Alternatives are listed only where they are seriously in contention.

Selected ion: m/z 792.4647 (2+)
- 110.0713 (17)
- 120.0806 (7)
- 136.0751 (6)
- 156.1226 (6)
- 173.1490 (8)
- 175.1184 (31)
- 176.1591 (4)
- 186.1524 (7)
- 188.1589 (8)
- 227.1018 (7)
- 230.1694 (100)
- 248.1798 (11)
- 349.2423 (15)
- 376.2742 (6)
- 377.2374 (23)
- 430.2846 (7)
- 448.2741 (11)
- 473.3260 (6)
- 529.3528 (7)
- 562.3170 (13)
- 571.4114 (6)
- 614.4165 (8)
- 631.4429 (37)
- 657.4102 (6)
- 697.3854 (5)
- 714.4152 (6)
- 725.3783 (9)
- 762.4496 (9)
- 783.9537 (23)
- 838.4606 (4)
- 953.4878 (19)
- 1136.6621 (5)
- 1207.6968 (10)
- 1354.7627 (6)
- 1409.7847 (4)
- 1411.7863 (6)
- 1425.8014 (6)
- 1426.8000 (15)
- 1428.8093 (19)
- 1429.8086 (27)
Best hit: [TMT6plex]-FANYIDK[TMT6plex]VR
Confidence in the match: confident, 99%
Monoisotopic mass: 1582.9237 Da; Precursor mass error: -5.6 ppm; Explained intensity: 62%; Bond coverage: 7 of 8; From protein: Vimentin (Vim, P20152); Species: Mus musculus; Precursor neutral mass: 1582.915 Da; Order taken from the database: K7-V8
Annotated peaks: 120.0806 = imm(F) | 136.0751 = imm(Y) | 175.1184 = y1 | 230.1694 = tag ion | 349.2423 = a1 | 377.2374 = b1 | 430.2846 = y5 2+ | 448.2741 = b2 | 562.3170 = b3 | 614.4165 = y3-NH3 | 631.4429 = y3 | 697.3854 = a4 | 725.3783 = b4 | 783.9537 = precursor-NH3 2+ | 838.4606 = b5 | 953.4878 = b6 | 1136.6621 = y7 | 1207.6968 = y8

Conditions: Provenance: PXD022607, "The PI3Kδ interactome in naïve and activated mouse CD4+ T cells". In terms of species, the sample is from Mus musculus. Enzyme: trypsin. The instrument was Q Exactive Plus, and the fragmentation method was HCD.